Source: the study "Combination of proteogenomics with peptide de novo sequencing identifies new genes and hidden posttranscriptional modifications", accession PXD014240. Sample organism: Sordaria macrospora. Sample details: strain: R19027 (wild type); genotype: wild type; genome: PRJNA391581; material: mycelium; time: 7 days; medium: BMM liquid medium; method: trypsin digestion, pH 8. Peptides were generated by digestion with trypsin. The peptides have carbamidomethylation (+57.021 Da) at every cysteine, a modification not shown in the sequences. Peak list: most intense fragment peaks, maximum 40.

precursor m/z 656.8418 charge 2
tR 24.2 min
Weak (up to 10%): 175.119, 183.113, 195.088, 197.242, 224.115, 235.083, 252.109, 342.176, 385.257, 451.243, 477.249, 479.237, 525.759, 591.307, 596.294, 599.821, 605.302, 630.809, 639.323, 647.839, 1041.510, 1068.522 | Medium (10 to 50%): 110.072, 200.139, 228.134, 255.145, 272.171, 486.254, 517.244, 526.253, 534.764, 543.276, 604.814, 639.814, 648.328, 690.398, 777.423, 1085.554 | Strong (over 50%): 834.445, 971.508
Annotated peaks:
110.072 H immonium
175.119 y1
195.088 int. HG
200.139 a2
224.115 int. NH-CO
228.134 b2
252.109 int. NH
255.145 y2-NH3
272.171 y2
342.176 b3
385.257 y3
451.243 a4
477.249 y9-H2O 2+
479.237 b4
486.254 y9 2+
534.764 y10-NH3 2+
543.276 y10 2+
591.307 y11-NH3 2+
599.821 y11 2+
647.839 prec-H2O 2+
648.328 prec-NH3 2+
690.398 y6
777.423 y7
834.445 y8
971.508 y9
1041.510 b10
1068.522 y10-NH3
1085.554 y10
Likeliest peptide: NLNHGSFGTIPR 99%
Modified residues: none
Monoisotopic mass: 1311.6684 Da
Error: +0.5 ppm
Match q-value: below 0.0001
Source protein: Aminotransferase class V domain-containing protein (SMACR_07302, A0A8S8ZNT8)
Location: 41-52
Neutral mass: 1311.669 Da
Stretches of unproven order: F7-T9